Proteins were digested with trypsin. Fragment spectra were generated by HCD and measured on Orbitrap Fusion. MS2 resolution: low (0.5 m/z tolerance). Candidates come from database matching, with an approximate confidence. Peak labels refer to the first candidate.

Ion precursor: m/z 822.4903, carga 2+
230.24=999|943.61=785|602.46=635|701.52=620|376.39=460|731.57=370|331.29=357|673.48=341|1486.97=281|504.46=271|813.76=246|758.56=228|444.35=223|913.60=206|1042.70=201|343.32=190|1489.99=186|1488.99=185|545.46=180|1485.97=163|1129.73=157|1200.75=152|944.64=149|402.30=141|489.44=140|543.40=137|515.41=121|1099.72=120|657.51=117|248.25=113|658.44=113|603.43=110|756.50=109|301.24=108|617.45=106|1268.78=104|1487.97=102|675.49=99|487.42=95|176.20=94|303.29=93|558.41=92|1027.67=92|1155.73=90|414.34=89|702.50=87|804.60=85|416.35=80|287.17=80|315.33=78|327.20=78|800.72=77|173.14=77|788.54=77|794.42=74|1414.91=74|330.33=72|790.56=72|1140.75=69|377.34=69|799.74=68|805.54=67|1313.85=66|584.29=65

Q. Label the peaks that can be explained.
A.
376.39  y1
504.46  y2
617.45  y3
731.57  y4
943.61  y6
1042.70  y7
1099.72  y8
1200.75  y9
1313.85  y10
657.51  y10++
331.29  b1
444.35  b2
545.46  b3
602.46  b4
701.52  b5
913.60  b7
1027.67  b8
1140.75  b9
1268.78  b10
487.42  y2-NH3
584.29  b4-H2O
303.29  a1
416.35  a2
673.48  a5
813.76  p-H2O++
377.34  y1 isotope
603.43  b4 isotope
702.50  b5 isotope
944.64  y6 isotope

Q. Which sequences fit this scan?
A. [TMT6plex]-TITGVPDNIQK[TMT6plex]
Confidence in the match: 99%

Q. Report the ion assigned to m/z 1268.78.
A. The annotation at m/z 1268.78 is b10, which stands for the first 10 residues (TITGVPDNIQ), charge 1+.

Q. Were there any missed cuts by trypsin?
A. Zero missed sites.